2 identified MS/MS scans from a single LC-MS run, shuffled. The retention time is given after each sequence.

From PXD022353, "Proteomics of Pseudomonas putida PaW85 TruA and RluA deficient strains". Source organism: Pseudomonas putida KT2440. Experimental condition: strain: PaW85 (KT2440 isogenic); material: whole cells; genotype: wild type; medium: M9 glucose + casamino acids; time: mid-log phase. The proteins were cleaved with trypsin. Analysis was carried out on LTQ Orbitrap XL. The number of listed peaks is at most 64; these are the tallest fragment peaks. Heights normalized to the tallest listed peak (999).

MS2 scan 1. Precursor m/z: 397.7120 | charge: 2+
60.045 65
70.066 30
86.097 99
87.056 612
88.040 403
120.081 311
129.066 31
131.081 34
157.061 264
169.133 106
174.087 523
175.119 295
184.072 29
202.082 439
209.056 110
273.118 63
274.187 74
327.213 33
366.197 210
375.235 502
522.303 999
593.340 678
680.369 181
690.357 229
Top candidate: NSAFTVR (99%)
Labelled peaks: 60.045 immonium S, 87.056 a1, 120.081 immonium F, 174.087 a2, 175.119 y1, 184.072 b2-H2O, 202.082 b2, 273.118 b3, 274.187 y2, 375.235 y3, 522.303 y4, 593.340 y5, 680.369 y6
RT (min): 105.3

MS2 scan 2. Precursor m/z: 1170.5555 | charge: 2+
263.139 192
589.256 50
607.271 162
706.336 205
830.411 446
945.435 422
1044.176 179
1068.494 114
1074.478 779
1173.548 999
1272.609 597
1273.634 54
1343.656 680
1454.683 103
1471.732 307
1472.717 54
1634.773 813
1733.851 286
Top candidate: YVESQVYQAVVEN(deam)NAAEQAAR (95%)
Labelled peaks: 263.139 b2, 589.256 b5-H2O, 607.271 b5, 706.336 b6, 830.411 y8, 945.435 y9, 1068.494 b9, 1074.478 y10, 1173.548 y11, 1272.609 y12, 1343.656 y13, 1454.683 y14-NH3, 1634.773 y15, 1733.851 y16
RT (min): 139.6